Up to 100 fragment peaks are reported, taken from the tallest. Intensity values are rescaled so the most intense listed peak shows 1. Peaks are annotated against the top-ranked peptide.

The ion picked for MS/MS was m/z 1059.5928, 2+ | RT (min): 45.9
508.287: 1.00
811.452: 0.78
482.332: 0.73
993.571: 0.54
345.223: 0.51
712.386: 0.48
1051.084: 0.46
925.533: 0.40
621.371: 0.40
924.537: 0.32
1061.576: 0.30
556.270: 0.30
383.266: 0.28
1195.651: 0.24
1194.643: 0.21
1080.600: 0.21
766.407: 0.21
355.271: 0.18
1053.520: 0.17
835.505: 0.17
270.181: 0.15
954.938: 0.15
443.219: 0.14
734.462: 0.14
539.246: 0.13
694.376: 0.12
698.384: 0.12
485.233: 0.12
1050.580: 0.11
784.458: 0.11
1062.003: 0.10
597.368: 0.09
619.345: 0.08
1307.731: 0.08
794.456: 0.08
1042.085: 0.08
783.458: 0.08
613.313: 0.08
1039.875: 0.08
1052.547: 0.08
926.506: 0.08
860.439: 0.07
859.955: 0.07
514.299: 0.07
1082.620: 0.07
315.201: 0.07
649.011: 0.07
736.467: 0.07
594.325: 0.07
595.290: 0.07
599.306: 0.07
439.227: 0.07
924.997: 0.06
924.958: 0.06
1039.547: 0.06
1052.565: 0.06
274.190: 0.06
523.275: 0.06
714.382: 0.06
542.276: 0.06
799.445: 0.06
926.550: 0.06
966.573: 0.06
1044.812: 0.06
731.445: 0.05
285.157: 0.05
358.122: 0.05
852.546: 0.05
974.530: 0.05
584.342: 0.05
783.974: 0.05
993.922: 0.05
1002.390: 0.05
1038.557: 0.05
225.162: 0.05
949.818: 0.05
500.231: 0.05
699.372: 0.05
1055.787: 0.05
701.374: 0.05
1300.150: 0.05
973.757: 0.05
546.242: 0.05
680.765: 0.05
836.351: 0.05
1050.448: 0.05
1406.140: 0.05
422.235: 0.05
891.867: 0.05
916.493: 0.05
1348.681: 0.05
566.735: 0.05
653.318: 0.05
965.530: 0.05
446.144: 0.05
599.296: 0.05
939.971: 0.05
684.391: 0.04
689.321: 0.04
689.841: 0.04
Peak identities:
ion	m/z
b3	270.181
y2	274.190
y3	345.223
a4	355.271
b4	383.266
b5	482.332
y4	508.287
y5	621.371
a7	684.391
b7-H2O	694.376
b7	712.386
y6	734.462
a8	783.458
b8	811.452
y7	835.505
y16-NH3²⁺	859.955
y17-NH3²⁺	916.493
b9	924.537
y17²⁺	924.997
y18-H2O²⁺	965.530
y18²⁺	974.530
y9	993.571
precursor-H2O²⁺	1050.580
precursor-NH3²⁺	1051.084
y10	1080.600
y11	1194.643
y11 M+1	1195.651
y12	1307.731
Peptide: GLVLVDDVLNSGTTLIYAVR (confident, 99%)
Modifications: none | Chemical formula: C95H160N24O30 | Share of listed intensity explained: 57% | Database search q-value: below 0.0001

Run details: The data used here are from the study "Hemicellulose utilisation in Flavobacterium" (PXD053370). Sample organism: Flavobacterium sp. F52. Conditions of this sample: strain: DSM2064 (UW101); material: whole cells; medium: minimal A medium with glucose. Proteolysis: trypsin. Data acquired on Orbitrap Fusion.